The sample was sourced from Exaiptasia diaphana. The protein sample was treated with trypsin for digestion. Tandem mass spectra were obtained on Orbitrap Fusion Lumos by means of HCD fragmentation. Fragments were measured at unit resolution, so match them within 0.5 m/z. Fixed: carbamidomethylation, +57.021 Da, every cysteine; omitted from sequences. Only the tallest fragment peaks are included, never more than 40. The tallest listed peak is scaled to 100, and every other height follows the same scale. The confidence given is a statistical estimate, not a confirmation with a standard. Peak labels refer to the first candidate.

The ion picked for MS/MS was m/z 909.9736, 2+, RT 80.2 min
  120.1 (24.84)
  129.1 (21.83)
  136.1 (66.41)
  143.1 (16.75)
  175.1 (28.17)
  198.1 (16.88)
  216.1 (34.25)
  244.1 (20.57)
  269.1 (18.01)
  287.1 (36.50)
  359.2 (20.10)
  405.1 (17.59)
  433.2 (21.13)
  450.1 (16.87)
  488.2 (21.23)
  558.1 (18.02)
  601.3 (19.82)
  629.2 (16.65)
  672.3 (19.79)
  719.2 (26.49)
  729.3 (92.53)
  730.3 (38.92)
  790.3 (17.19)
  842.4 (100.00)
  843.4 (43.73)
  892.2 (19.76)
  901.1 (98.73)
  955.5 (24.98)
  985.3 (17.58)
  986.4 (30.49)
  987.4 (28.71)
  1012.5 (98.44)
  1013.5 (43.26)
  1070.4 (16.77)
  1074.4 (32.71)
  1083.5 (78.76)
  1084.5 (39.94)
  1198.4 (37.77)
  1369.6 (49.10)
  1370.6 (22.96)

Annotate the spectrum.
175.1 -> y1, 359.2 -> y3, 488.2 -> y4, 601.3 -> y5, 672.3 -> y6, 729.3 -> y7, 842.4 -> y8, 955.5 -> y9, 1012.5 -> y10, 1083.5 -> y11, 1198.4 -> y12, 1369.6 -> y14, 216.1 -> b2, 287.1 -> b3, 450.1 -> b4, 198.1 -> b2-H2O, 269.1 -> b3-H2O, 433.2 -> b4-NH3, 719.2 -> b7-NH3, 790.3 -> b8-NH3, 901.1 -> prec-H2O++, 136.1 -> immonium Y, 730.3 -> y7 isotope, 843.4 -> y8 isotope, 1013.5 -> y10 isotope, 1084.5 -> y11 isotope, 1370.6 -> y14 isotope

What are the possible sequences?
QSAYGNDAGIIGALELAR - very high, 99%